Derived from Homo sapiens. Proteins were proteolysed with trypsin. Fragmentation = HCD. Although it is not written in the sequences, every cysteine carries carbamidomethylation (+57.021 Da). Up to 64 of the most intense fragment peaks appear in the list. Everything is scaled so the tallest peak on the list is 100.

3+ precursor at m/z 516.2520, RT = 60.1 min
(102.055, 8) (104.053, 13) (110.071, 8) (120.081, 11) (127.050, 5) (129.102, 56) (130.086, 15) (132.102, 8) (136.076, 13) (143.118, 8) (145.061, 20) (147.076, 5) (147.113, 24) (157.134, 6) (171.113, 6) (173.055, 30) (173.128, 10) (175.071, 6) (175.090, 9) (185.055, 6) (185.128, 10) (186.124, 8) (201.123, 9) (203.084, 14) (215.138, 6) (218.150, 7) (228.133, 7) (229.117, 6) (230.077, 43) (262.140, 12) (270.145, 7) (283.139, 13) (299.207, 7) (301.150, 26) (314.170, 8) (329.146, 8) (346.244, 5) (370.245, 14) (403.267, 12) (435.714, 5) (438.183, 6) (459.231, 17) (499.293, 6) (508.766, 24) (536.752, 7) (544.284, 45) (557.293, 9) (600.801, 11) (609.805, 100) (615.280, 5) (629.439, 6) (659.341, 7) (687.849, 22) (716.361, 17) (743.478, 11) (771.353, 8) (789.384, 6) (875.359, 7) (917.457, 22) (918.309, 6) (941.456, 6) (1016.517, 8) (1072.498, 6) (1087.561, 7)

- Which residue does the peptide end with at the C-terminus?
  The residue is lysine (K).

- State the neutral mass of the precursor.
  Computed: 1545.734 Da. Method: (m/z − 1.00728) × 3.

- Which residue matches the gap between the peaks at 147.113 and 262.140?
  Difference 115.027, in line with aspartate (D) (residue mass 115.027).

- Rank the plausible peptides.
  1. N[Deamidated]GGVMAVGARHSFDK - almost certain

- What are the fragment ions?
  104.05 imm M; 110.07 imm H; 120.08 imm F; 129.10 y1-18; 130.09 y1-17; 143.12 int AV-28; 145.06 a2; 147.11 y1; 171.11 int AV; 173.06 b2; 175.09 int MA-28; 203.08 int MA; 228.13 int AVG; 230.08 b3; 262.14 y2; 301.15 a4; 329.15 b4; 459.23 y8^2; 508.77 y9^2; 544.28 y10^2; 600.80 y11-18^2; 609.81 y11^2; 659.34 y12^2; 687.85 y13^2; 716.36 y14^2; 917.46 y8; 1016.52 y9; 1087.56 y10

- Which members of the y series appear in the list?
  y1, y2, y8, y9, y10, y11, y12, y13 and y14.

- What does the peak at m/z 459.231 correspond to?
  That peak, m/z 459.231, is y8^2: the last 8 residues (GARHSFDK), charge 2+.

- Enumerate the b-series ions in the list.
  b2, b3 and b4.